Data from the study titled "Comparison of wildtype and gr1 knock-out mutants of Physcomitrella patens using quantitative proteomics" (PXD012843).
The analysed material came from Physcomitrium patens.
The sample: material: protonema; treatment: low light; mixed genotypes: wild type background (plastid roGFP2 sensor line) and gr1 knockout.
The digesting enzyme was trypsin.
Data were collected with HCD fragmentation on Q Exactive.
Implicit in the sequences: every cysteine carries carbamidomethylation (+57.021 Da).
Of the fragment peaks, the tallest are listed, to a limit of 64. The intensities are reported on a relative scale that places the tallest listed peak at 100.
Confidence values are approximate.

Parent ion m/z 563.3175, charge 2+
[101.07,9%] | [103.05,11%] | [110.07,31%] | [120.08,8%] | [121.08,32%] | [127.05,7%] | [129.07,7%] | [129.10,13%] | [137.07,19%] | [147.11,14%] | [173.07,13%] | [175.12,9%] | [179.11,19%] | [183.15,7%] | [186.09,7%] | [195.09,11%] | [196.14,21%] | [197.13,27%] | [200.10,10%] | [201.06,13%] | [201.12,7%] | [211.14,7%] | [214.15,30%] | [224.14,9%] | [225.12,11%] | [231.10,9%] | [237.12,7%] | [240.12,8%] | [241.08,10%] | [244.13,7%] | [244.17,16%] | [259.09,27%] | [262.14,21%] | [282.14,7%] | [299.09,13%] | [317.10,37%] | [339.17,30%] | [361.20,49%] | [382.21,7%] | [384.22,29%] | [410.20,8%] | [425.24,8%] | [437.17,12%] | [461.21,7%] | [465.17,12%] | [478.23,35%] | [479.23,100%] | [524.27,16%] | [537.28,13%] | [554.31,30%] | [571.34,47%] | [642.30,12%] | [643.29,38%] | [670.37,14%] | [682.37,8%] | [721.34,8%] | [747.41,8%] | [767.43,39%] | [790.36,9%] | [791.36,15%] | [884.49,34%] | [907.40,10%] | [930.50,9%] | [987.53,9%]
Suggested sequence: QLGGAQPIVDK [probable, 90%]
Mods: none
Chemical formula: C49H84N14O16
Explained intensity: 28%
Backbone bonds with an ion: 4 of 10
Neutral mass: 1124.620 Da
Stretches of unproven order: Q1-L2, G3-Q6, P7-V9
Fragment assignments:
[101.07,9%] [a1] | [103.05,11%] [unknown] | [110.07,31%] [unknown] | [120.08,8%] [unknown] | [121.08,32%] [unknown] | [127.05,7%] [unknown] | [129.07,7%] [unknown] | [129.10,13%] [y1-H2O] | [137.07,19%] [unknown] | [147.11,14%] [y1] | [173.07,13%] [unknown] | [175.12,9%] [unknown] | [179.11,19%] [unknown] | [183.15,7%] [unknown] | [186.09,7%] [internal GGA] | [195.09,11%] [unknown] | [196.14,21%] [unknown] | [197.13,27%] [unknown] | [200.10,10%] [unknown] | [201.06,13%] [unknown] | [201.12,7%] [unknown] | [211.14,7%] [unknown] | [214.15,30%] [a2] | [224.14,9%] [b2-H2O] | [225.12,11%] [b2-NH3] | [231.10,9%] [unknown] | [237.12,7%] [unknown] | [240.12,8%] [unknown] | [241.08,10%] [unknown] | [244.13,7%] [y2-H2O] | [244.17,16%] [unknown] | [259.09,27%] [unknown] | [262.14,21%] [y2] | [282.14,7%] [b3-NH3] | [299.09,13%] [unknown] | [317.10,37%] [unknown] | [339.17,30%] [b4-NH3] | [361.20,49%] [unknown] | [382.21,7%] [unknown] | [384.22,29%] [unknown] | [410.20,8%] [b5-NH3] | [425.24,8%] [internal PIVD] | [437.17,12%] [unknown] | [461.21,7%] [unknown] | [465.17,12%] [unknown] | [478.23,35%] [unknown] | [479.23,100%] [unknown] | [524.27,16%] [unknown] | [537.28,13%] [b6-H2O] | [554.31,30%] [precursor-H2O(2+)] | [571.34,47%] [y5] | [642.30,12%] [unknown] | [643.29,38%] [unknown] | [670.37,14%] [unknown] | [682.37,8%] [y6-NH3] | [721.34,8%] [unknown] | [747.41,8%] [b8-H2O] | [767.43,39%] [unknown] | [790.36,9%] [unknown] | [791.36,15%] [unknown] | [884.49,34%] [y9] | [907.40,10%] [unknown] | [930.50,9%] [unknown] | [987.53,9%] [unknown]